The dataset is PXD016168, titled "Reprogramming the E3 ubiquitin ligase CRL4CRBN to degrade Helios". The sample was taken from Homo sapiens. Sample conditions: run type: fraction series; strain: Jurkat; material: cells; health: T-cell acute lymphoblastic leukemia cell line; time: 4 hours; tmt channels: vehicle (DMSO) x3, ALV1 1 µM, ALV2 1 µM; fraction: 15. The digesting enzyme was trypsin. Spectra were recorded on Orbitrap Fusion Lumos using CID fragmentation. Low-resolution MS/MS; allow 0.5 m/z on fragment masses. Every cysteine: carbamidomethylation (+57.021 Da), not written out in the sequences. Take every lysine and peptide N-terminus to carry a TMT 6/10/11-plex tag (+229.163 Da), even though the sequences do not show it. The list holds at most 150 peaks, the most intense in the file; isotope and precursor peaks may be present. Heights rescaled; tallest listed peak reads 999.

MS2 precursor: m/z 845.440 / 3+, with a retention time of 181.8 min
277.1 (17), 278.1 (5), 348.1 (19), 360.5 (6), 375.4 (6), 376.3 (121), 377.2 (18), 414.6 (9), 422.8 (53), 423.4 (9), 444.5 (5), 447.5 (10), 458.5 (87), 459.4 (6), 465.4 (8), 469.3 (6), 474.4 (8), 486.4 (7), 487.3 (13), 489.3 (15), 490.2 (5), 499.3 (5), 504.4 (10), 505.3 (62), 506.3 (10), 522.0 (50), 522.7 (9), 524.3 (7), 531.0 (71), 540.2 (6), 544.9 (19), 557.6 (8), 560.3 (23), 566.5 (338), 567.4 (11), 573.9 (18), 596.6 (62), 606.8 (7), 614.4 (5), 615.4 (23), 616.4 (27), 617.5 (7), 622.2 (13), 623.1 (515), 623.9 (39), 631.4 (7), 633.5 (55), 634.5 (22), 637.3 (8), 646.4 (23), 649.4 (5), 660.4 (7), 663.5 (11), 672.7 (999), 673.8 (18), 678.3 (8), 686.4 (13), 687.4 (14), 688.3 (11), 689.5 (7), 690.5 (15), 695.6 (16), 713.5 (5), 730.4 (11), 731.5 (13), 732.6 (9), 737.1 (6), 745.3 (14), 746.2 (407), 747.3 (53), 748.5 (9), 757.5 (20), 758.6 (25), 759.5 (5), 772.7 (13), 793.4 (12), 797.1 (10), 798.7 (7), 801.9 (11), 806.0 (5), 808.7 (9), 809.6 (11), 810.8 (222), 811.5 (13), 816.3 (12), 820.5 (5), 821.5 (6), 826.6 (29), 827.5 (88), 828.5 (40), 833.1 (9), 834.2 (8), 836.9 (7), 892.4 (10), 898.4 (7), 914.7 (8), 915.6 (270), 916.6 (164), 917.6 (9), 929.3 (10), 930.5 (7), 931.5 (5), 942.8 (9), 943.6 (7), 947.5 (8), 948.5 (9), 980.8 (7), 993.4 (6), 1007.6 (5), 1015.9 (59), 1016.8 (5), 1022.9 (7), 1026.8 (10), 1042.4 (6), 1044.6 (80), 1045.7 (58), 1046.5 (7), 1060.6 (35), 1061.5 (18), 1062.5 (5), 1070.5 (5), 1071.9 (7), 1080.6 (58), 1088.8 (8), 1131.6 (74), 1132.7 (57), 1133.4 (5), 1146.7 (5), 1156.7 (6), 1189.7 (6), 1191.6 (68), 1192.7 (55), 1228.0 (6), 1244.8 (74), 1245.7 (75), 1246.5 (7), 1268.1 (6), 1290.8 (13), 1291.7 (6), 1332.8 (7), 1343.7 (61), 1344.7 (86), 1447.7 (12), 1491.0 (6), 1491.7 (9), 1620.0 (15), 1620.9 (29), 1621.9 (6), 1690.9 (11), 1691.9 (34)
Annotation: 376.3 = y1 +K | 505.3 = y2 +E | 633.5 = y3 +Q | 422.8 = y5(2+) +PN | 915.6 = y6 +A | 458.5 = y6(2+) | 1044.6 = y7 +E | 1191.6 = y8 +F | 1060.6 = b8 | 1131.6 = b9 +A | 566.5 = b9(2+) | 1244.8 = b10 +L | 623.1 = b10(2+) | 1343.7 = b11 +V | 672.7 = b11(2+) | 746.2 = b12(2+) +F | 810.8 = b13(2+) +E | 615.4 = y3-H2O | 616.4 = y3-NH3 | 826.6 = y5-H2O | 827.5 = y5-NH3 | 377.2 = y1 iso1 | 506.3 = y2 iso1 | 617.5 = y3-NH3 iso1 | 634.5 = y3 iso1 | 828.5 = y5-NH3 iso1 | 916.6 = y6 iso1 | 1045.7 = y7 iso1 | 1061.5 = b8 iso1 | 1132.7 = b9 iso1 | 1192.7 = y8 iso1
Plausible peptides: {"AEDN(deam)ADTLALVFEAPNQEK": "very likely"}
Formula: C105[13C]8H178N24[15N]2O39
Calculated monoisotopic mass: 2533.2954 Da
Share of listed intensity explained: 72%
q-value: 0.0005
Neutral mass: 2533.298 Da